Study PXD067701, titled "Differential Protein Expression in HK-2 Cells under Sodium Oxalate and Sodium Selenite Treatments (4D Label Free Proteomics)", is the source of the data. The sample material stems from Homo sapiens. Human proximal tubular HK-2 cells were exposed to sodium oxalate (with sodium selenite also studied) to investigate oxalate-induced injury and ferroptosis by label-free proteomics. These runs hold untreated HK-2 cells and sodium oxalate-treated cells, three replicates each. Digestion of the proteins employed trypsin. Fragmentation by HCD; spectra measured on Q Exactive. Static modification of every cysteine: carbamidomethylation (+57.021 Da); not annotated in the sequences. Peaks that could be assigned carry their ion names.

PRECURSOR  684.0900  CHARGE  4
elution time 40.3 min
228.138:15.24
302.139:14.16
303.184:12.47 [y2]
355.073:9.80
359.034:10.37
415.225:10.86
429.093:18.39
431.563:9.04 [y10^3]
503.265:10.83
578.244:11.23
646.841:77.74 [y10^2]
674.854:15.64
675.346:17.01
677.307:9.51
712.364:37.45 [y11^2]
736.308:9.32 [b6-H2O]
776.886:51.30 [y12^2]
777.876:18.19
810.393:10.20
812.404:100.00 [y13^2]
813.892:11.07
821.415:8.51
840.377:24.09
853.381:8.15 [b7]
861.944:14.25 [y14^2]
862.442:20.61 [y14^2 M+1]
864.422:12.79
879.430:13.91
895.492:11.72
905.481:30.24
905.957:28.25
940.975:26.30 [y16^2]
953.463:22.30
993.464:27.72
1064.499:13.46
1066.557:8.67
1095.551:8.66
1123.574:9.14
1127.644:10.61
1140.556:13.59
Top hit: LSECYTVASVAEMPQNYRPHPQR - 90%
Mods: only the fixed ones
Precursor error: +18.6 ppm
Intensity explained: 46%
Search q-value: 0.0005
Protein's organism: Homo sapiens
Peptide ends: one end was not made by the enzyme
Order not fixed by the main ion series: L1-V7, A8-S9, P14-P21, Q22-R23